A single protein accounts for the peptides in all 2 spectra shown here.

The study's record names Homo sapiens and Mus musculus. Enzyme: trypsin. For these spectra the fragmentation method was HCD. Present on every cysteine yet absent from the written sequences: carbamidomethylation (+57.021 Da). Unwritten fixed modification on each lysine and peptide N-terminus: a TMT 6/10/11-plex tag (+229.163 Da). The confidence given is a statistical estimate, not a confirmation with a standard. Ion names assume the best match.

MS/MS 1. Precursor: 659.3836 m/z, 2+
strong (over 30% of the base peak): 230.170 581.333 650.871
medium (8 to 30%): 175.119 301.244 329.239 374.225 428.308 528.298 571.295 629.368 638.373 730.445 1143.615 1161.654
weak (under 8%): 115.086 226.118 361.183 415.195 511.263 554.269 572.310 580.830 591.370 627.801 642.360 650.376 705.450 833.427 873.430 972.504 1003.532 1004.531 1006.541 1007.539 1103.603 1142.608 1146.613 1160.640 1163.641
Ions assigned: y1 = 175.119, y6 = 571.295, b1 = 329.239, b2 = 428.308, b3 = 591.370, y6-17 = 554.269, y8-17 = 873.430, y9-17 = 972.504, b4-17 = 730.445, a1 = 301.244, precursor-18^2 = 650.376, precursor-17^2 = 650.871, int(PQ) = 226.118, whole tag = 230.170
Sequences that fit: {"VVYRPQGGGR": 0.99}

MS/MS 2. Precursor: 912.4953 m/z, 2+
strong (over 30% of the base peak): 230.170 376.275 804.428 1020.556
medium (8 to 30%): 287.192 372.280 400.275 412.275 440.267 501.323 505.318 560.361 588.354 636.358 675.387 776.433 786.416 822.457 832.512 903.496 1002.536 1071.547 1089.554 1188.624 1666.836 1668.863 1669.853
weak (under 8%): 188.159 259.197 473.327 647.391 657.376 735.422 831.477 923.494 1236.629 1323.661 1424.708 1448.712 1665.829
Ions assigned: y1 = 376.275, y2 = 505.318, y3 = 636.358, y4 = 735.422, y5 = 822.457, y6 = 923.494, y7 = 1020.556, y9 = 1236.629, y10 = 1323.661, y11 = 1424.708, b1 = 287.192, b2 = 400.275, b3 = 501.323, b4 = 588.354, b5 = 675.387, b6 = 804.428, b8 = 1002.536, b9 = 1089.554, b10 = 1188.624, b12 = 1448.712, b5-18 = 657.376, b6-18 = 786.416, b9-18 = 1071.547, a1 = 259.197, a2 = 372.280, a3 = 473.327, a4 = 560.361, a5 = 647.391, a6 = 776.433, precursor-18^2 = 903.496, whole tag = 230.170
Sequences that fit: {"GLTSSEPTSVMEK": 0.99}

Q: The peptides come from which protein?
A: Collagen alpha-1(XII) chain (Col12a1, Q60847, Mus musculus).